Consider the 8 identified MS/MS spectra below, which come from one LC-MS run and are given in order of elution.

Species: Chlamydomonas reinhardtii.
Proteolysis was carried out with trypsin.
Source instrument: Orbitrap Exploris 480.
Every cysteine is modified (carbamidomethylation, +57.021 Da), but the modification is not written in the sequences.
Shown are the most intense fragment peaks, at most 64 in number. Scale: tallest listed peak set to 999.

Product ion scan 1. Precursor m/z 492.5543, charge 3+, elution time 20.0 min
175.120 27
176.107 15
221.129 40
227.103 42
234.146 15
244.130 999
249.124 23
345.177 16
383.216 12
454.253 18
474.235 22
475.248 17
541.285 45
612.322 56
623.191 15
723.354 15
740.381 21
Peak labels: 612.32 = y6+, 541.29 = y5+, 175.12 = y1+, 740.38 = y7+, 454.25 = y4+, 723.35 = y7-NH3+, 623.19 = b5+, 383.22 = y3+
Call: CSNTCLQASAAHR
Confidence: high, 90%
Calculated monoisotopic mass: 1474.6405 Da | Organism: Chlamydomonas reinhardtii | Observed mass: 1474.641 Da

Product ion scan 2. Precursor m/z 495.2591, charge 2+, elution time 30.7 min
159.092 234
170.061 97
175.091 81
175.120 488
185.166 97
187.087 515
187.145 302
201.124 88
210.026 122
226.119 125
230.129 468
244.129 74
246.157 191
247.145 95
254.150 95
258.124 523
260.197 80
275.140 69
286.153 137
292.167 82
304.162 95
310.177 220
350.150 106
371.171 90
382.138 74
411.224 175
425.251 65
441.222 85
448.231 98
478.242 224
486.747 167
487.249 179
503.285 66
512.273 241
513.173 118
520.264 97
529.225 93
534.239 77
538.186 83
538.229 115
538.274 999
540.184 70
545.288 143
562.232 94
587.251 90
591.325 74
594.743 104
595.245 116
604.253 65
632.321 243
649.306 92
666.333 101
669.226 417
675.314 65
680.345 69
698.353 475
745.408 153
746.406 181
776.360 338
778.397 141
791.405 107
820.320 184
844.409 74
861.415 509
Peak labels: 861.42 = y6+, 698.35 = y5+, 512.27 = y4+, 159.09 = W immonium, 478.24 = b3+, 310.18 = y2+, 487.25 = p-NH3++ isotope, 411.22 = y3+, 486.75 = p-NH3++, 292.17 = b2+, 275.14 = b2-NH3+, 680.35 = b5+
Call: KYWTTYK
Confidence: very high, 99%
Calculated monoisotopic mass: 988.5018 Da | Organism: Chlamydomonas reinhardtii | Observed mass: 988.504 Da

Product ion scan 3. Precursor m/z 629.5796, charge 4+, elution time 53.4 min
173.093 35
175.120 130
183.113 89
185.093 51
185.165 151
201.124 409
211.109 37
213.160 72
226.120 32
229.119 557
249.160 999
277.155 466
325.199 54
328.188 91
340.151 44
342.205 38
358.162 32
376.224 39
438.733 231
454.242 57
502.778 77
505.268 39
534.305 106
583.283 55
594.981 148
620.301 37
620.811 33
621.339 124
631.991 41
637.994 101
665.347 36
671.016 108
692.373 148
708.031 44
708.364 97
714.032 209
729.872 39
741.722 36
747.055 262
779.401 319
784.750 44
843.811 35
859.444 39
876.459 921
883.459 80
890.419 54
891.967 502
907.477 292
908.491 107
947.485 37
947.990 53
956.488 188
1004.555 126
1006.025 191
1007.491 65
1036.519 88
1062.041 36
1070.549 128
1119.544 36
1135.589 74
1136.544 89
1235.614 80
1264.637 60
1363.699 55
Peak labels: 249.16 = a2+, 876.46 = y8+, 229.12 = int. VE, 891.97 = y17++, 277.16 = b2+, 201.12 = int. VE-CO, 779.40 = y7+, 747.06 = y21+++, 438.73 = y8++, 714.03 = y20+++, 1006.03 = y19++, 956.49 = y18++, 185.17 = int. LV-CO, 692.37 = y6+, 594.98 = y17+++, 175.12 = y1+, 1070.55 = y20++, 1004.56 = y9+, 621.34 = y5+, 671.02 = y19+++, 534.31 = y4+, 637.99 = y18+++, 328.19 = int. VEV, 883.46 = b8-H2O+, 502.78 = y9++, 213.16 = int. LV, 454.24 = int. EPAR, 583.28 = int. PANGDK, 325.20 = int. PAR, 947.99 = b18++, 185.09 = int. PS, 340.15 = int. EVE-H2O, 784.75 = y22+++, 729.87 = y14++, 505.27 = b4+, 376.22 = b3+, 342.21 = int. LVE, 947.49 = y18-H2O++, 211.11 = int. VE-H2O, 1062.04 = y20-NH3++, 358.16 = int. EVE
Call: YLVEVEPARPANGDKPSASPVYR
Confidence: very high, 99%
Calculated monoisotopic mass: 2514.2867 Da | Organism: Chlamydomonas reinhardtii | Observed mass: 2514.289 Da

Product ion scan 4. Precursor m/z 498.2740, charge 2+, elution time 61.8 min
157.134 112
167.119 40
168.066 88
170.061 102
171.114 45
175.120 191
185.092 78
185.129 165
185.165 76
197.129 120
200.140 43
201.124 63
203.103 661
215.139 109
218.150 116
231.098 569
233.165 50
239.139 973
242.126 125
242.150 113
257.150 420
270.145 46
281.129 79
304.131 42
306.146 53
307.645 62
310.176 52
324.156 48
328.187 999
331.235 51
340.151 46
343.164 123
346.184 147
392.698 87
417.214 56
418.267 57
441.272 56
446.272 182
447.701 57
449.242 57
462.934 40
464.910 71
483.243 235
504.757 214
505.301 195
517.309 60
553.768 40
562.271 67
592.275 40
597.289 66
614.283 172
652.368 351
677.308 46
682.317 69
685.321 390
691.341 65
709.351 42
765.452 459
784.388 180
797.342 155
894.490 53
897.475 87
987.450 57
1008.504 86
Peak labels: 203.10 = a2+, 231.10 = b2+, 765.45 = y7+, 652.37 = y6+, 505.30 = y5+, 218.15 = y2+, 201.12 = y2-NH3+, 418.27 = y4+, 894.49 = y8+, 331.24 = y3+, 200.14 = y2-H2O+
Call: TELFSSLAK
Confidence: very high, 99%
Calculated monoisotopic mass: 994.5335 Da | Organism: Chlamydomonas reinhardtii | Observed mass: 994.533 Da

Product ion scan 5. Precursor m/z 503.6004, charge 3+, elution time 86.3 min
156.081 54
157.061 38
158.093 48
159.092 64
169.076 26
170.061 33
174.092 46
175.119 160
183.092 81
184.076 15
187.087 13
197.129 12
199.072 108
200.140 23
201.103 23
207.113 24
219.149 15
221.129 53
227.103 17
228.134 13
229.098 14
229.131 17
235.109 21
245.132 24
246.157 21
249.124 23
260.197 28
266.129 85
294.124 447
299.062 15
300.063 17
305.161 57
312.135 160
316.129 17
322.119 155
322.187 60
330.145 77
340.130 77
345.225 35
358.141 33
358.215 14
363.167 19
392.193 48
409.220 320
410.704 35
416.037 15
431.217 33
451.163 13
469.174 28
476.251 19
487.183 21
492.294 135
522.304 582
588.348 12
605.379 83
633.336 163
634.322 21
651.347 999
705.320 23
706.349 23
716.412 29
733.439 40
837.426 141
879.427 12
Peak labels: 175.12 = y1+, 492.29 = y4+, 605.38 = y5+, 221.13 = a2+, 158.09 = y1-NH3+, 733.44 = y6+, 345.23 = y3+, 716.41 = y6-NH3+, 249.12 = b2+, 705.32 = b6+, 246.16 = y2+, 363.17 = b3+, 476.25 = b4+, 229.13 = y2-NH3+, 588.35 = y5-NH3+
Call: TFNLNDAQIFVAR
Confidence: high, 90%
Calculated monoisotopic mass: 1507.7783 Da | Organism: Chlamydomonas reinhardtii | Observed mass: 1507.779 Da

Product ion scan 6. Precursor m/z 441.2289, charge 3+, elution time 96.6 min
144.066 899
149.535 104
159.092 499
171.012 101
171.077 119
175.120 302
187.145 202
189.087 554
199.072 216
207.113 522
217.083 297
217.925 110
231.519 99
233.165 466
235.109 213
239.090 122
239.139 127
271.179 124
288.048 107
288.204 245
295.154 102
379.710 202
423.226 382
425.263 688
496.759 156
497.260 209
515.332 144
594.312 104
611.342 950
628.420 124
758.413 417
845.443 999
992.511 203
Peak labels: 845.44 = y6+, 611.34 = y4+, 425.26 = y3+, 189.09 = a2+, 207.11 = int. FS-CO, 159.09 = W immonium, 758.41 = y5+, 423.23 = y6++, 175.12 = y1+, 217.08 = b2+, 288.20 = y2+, 199.07 = b2-H2O+, 235.11 = int. FS, 992.51 = y7+, 379.71 = y5++, 496.76 = y7++, 271.18 = y2-NH3+, 594.31 = y4-NH3+
Call: DTLFSFWHLR
Confidence: very high, 99%
Calculated monoisotopic mass: 1320.6615 Da | Organism: Chlamydomonas reinhardtii | Observed mass: 1320.665 Da

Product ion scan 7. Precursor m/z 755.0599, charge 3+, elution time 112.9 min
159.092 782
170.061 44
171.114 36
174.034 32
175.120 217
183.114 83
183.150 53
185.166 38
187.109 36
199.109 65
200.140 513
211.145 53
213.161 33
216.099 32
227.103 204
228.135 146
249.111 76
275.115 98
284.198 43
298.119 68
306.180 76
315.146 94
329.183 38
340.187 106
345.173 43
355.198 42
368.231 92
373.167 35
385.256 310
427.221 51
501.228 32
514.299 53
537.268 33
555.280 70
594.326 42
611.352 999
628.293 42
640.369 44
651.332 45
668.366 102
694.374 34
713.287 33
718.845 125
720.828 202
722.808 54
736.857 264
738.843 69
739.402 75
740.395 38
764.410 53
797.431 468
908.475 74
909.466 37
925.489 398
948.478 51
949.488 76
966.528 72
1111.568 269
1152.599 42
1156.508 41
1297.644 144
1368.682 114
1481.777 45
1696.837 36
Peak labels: 611.35 = y5+, 159.09 = W immonium, 200.14 = a2+, 797.43 = y6+, 925.49 = y7+, 385.26 = y3+, 1111.57 = y8+, 175.12 = y1+, 227.10 = int. PE, 228.14 = b2+, 1297.64 = y9+, 1368.68 = y10+, 340.19 = int. LPE, 668.37 = int. PELSQL, 315.15 = int. WQ, 368.23 = y3-NH3+, 306.18 = y5++, 966.53 = b9+, 555.28 = int. PELSQ, 199.11 = int. PE-CO, 183.15 = int. LP-CO, 514.30 = y4+, 211.15 = int. LP, 427.22 = int. PELS, 1481.78 = y11+, 345.17 = int. WW-CO, 1152.60 = b10+, 594.33 = y5-NH3+, 329.18 = int. LSQ, 373.17 = int. WW, 216.10 = int. SQ, 501.23 = int. WWQ
Call: NLPELSQLAWWQWPEPLR
Confidence: very high, 99%
Calculated monoisotopic mass: 2262.1586 Da | Observed mass: 2262.158 Da

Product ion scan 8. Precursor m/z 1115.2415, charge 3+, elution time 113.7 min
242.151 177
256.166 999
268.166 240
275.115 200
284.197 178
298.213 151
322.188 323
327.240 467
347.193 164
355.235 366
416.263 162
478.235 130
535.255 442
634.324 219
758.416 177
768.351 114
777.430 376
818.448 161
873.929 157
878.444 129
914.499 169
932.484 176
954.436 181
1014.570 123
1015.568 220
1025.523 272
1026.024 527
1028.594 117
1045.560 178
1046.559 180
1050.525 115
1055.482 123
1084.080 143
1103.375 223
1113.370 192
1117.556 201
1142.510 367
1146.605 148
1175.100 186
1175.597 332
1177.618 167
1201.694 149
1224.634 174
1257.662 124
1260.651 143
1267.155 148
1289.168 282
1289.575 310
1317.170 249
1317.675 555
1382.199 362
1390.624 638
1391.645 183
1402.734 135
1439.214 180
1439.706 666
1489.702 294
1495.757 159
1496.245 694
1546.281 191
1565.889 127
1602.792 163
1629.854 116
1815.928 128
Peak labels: 256.17 = b3+, 327.24 = a4+, 535.26 = y5+, 355.24 = b4+, 634.32 = y6+, 347.19 = y3+, 818.45 = y8+, 478.24 = y4+, 1014.57 = y10+
Call: LAAVLDEGGAVLADGMRPFVTDMPVALVGMAEK
Confidence: high, 90%
Calculated monoisotopic mass: 3342.7026 Da | Organism: Chlamydomonas reinhardtii | Observed mass: 3342.703 Da